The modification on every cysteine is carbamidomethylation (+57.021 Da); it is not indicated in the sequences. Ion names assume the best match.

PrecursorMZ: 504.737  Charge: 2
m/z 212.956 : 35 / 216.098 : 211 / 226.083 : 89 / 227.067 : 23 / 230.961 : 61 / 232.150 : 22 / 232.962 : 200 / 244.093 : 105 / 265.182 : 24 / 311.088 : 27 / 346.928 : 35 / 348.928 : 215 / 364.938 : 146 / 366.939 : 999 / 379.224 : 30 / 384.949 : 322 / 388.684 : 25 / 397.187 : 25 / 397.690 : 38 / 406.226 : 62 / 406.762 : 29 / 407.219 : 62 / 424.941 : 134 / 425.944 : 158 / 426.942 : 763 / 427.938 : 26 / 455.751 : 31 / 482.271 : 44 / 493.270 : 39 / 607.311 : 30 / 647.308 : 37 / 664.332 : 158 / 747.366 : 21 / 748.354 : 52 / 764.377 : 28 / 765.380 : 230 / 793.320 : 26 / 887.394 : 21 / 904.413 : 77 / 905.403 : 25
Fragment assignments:
216.10	a2
226.08	b2-H2O
227.07	b2-NH3
244.09	b2
265.18	y2
379.22	y3
493.27	y4
607.31	y5
647.31	y6-NH3
664.33	y6
747.37	y7-H2O
748.35	y7-NH3
765.38	y7
Interpretation: NETGNNNNK(+4.03), probability 0.99
Modifications: a SILAC label on K9; Formula: C37H57[2H]4N15O18; Monoisotopic mass: 1007.4570 Da; Explained intensity: 22%; Cleavages seen: 6 of 8; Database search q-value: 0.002; Observed mass: 1007.459 Da

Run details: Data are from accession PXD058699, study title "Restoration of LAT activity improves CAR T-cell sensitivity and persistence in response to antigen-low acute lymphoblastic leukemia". The sample comes from Homo sapiens. Conditions of this sample: strain: Jurkat (CD22BBz CAR clone) co-incubated with NALM6; material: cells; time: 15 min co-incubation; extract: phosphopeptides (TiO2 and Fe-NTA enrichment); fraction: high pH fraction 11. Digestion enzyme: trypsin. Instrument: Q Exactive HF-X (fragmentation by HCD).